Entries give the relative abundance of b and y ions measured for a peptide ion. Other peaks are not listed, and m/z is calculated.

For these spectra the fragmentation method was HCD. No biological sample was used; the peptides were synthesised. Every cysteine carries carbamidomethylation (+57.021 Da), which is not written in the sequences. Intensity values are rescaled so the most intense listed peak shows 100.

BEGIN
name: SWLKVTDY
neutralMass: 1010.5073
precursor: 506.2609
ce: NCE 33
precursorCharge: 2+
182.081  56 y1
274.119  100 b2
297.108  26 y2
387.203  13 b3
398.156  11 y3
462.745  2 y7(2+)
497.224  10 y4
515.298  4 b4
614.366  17 b5
625.319  36 y5
715.414  7 b6
738.403  96 y6
830.441  17 b7
END

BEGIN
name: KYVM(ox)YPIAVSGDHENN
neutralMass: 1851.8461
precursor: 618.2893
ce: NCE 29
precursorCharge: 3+
133.061  18 y1
269.638  1 b4(2+)
351.170  9 b5(2+)
386.646  6 y7(2+)
391.234  1 b3
399.696  33 b6(2+)
436.181  7 y8(2+)
456.238  7 b7(2+)
491.757  12 b8(2+)
513.205  9 y4
538.269  16 b4
541.291  1 b9(2+)
576.768  4 y11(2+)
584.807  3 b10(2+)
628.232  4 y5
685.254  28 y6
701.333  100 b5
772.286  79 y7
798.385  6 b6
803.882  3 b14(2+)
860.904  6 b15(2+)
871.354  27 y8
911.470  33 b7
942.391  36 y9
982.507  52 b8
1081.575  6 b9
END

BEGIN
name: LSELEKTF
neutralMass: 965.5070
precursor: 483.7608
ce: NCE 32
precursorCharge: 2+
166.086  100 y1
201.123  76 b2
267.134  22 y2
330.166  37 b3
395.229  81 y3
524.271  51 y4
637.356  56 y5
766.398  46 y6
801.435  13 b7
853.430  88 y7
END

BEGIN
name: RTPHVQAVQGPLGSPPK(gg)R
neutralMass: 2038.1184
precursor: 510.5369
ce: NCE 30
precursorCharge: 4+
175.119  2 y1
246.638  1 b4(2+)
257.658  1 y3(2+)
258.156  2 b2
306.185  27 y4(2+)
339.858  4 b9(3+)
349.701  2 y5(2+)
358.865  6 b10(3+)
360.201  7 b6(2+)
391.216  3 b11(3+)
395.720  14 b7(2+)
445.254  11 b8(2+)
483.280  1 y8(2+)
492.268  4 b4
509.283  13 b9(2+)
514.310  19 y3
537.794  100 b10(2+)
586.320  4 b11(2+)
591.336  3 b5
611.362  37 y4
642.862  5 b12(2+)
671.373  4 b13(2+)
698.394  8 y5
714.889  1 b14(2+)
719.395  2 b6
755.416  24 y6
790.432  2 b7
868.500  5 y7
889.500  4 b8
1017.559  3 b9
1074.580  3 b10
END